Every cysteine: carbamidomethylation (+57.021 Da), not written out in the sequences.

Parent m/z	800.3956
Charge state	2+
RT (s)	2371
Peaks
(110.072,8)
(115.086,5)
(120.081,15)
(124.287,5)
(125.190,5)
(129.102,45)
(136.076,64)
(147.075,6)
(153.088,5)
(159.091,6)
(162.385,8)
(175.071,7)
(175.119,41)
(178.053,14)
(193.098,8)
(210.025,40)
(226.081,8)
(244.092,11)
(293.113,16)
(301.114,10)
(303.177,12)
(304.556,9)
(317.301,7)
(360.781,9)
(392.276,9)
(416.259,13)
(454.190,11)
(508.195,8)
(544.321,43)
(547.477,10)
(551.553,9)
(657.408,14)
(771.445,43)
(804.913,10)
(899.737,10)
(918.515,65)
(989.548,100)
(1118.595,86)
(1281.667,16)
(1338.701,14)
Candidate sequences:
1) SSSGYEAFNIQLQR [0.99]
Theoretical neutral mass: 1598.7689 Da | Mass error: +4.8 ppm | Bond coverage: 12 of 13 | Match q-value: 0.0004 | Measured neutral mass: 1598.777 Da
What each peak is: 175.119 (y1), 303.177 (y2), 416.259 (y3), 544.321 (y4), 657.408 (y5), 771.445 (y6), 918.515 (y7), 989.548 (y8), 1118.595 (y9), 1281.667 (y10), 1338.701 (y11), 175.071 (b2), 244.092 (b3-H2O), 301.114 (b4-H2O), 147.075 (a2), 293.113 (internal YE), 120.081 (imm F), 136.076 (imm Y)

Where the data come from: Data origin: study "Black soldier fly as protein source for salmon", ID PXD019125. Sample: Salmo salar. The sample: material: skin mucus; time: 7 weeks of feeding. The protease used was trypsin. Instrument and fragmentation method: Q Exactive, HCD.